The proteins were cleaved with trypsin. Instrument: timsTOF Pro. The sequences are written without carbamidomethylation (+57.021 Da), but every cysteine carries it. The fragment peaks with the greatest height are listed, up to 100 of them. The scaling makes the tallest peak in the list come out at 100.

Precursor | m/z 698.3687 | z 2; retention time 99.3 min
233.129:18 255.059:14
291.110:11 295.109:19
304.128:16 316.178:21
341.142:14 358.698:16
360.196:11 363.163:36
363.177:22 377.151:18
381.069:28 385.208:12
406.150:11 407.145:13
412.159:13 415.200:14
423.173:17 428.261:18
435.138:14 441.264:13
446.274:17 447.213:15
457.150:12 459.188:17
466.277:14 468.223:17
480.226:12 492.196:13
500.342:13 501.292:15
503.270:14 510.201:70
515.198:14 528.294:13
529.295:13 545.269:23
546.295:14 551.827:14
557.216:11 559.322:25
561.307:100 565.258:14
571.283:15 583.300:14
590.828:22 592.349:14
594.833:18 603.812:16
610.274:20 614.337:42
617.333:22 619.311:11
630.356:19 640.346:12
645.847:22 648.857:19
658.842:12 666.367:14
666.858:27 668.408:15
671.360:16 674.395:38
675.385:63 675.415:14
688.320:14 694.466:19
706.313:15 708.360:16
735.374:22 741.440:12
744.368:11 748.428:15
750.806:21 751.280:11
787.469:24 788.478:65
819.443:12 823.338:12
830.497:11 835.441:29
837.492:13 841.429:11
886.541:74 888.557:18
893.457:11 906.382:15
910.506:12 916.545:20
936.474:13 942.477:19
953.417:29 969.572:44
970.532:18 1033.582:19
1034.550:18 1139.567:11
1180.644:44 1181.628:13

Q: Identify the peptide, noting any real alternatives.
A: SQFM[+15.9949]VLIDWLK, probability 0.99

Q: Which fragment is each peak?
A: 561.307 y4+ | 886.541 y7+ | 510.201 b4+ | 969.572 y8-CH4SO+ | 1180.644 y9+ | 674.395 y5+ | 363.163 b3+ | 835.441 b7+ | 787.469 y6+ | 545.269 b5-CH4SO+ | 645.847 y10-H2O++ | 590.828 y9++ | 1033.582 y8+ | 446.274 y3+ | 423.173 QFM[+15.9949] internal | 415.200 IDW internal | 492.196 b4-H2O+ | 360.196 M[+15.9949]VL internal

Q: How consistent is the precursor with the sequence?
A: m/z calculated: 698.3707. Resulting error: -2.8 ppm.